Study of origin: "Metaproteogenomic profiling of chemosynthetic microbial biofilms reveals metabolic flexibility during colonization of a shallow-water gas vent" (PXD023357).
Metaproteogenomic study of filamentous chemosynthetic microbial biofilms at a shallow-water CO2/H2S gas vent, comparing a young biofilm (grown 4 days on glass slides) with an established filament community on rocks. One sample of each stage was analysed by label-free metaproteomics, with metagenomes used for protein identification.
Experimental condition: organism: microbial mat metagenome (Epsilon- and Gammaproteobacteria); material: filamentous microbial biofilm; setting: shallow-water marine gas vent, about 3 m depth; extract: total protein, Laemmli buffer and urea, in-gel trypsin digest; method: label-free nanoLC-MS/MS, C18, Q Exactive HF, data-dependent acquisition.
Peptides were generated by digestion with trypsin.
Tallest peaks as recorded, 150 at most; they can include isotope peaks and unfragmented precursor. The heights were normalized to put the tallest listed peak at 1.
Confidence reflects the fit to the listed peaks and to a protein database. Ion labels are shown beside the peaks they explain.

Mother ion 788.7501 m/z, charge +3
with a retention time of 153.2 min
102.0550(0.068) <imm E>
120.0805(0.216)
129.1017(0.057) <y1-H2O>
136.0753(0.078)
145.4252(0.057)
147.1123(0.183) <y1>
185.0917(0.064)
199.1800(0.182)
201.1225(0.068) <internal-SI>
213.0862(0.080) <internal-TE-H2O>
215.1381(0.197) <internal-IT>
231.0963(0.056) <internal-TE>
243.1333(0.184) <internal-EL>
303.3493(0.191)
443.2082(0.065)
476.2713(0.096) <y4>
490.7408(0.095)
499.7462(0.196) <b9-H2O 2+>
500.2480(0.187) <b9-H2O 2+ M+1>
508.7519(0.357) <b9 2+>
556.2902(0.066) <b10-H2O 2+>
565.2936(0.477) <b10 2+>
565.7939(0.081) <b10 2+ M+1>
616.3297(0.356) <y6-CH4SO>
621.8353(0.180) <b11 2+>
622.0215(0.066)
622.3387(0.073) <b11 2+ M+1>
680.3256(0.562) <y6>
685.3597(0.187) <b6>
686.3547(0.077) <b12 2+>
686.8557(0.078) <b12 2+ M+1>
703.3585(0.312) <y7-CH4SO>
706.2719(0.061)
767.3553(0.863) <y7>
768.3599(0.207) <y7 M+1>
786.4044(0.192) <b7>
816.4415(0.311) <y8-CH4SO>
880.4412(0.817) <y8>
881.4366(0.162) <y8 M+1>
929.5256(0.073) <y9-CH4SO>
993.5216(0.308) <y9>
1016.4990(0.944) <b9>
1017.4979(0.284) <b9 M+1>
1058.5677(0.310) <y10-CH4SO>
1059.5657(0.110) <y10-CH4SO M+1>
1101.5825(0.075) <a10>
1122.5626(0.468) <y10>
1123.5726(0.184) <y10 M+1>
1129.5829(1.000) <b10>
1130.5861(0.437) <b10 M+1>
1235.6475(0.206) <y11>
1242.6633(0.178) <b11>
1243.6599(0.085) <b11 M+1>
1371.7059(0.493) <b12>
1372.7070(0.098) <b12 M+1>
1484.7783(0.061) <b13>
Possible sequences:
* ARQESITTELIEIISGM[+15.9949]ESLK - very high
Modified residues: oxidation on M17
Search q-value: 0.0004
Neutral mass: 2363.228 Da
Order taken from the database: A1-I6, T8-E9, G16-M17, E18-L20